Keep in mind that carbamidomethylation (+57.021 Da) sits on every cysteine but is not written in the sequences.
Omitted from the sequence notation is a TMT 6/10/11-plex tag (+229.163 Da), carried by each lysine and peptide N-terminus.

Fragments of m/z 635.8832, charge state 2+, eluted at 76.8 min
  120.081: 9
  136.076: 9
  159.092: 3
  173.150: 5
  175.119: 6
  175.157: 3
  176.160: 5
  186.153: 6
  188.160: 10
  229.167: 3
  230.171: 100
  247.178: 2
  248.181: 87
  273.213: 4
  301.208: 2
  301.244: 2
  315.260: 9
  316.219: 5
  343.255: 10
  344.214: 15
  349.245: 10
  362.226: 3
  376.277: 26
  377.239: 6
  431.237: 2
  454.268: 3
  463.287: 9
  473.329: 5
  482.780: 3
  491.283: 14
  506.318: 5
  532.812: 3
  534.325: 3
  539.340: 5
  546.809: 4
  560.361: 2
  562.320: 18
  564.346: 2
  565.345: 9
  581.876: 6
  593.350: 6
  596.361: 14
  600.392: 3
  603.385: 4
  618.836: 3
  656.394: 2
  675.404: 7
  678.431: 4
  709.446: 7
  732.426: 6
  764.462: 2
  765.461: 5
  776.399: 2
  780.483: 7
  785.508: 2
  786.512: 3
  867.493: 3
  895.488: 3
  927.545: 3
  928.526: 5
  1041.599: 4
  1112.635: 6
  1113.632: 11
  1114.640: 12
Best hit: NFALGYK
Probability: 0.99
Modified residues: only the fixed ones
Error: +2.5 ppm
Intensity explained: 47%
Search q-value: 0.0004
Observed mass: 1269.752 Da
Specificity: one end was not made by the enzyme
Marked peaks:
120.081	immonium F
136.076	immonium Y
230.171	cleaved tag
316.219	a1
344.214	b1
376.277	y1
463.287	a2
491.283	b2
534.325	a3
539.340	y2
562.320	b3
596.361	y3
675.404	b4
709.446	y4
732.426	b5
780.483	y5
867.493	a6
895.488	b6
927.545	y6

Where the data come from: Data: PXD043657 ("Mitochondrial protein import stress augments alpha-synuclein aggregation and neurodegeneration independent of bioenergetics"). The analysed material came from Mus musculus. Recorded for this sample: material: spinal cord, Triton X-100 insoluble fraction; extract: 0.5% Triton X-100 insoluble fraction. The digesting enzyme was trypsin. The instrument was Orbitrap Fusion Lumos.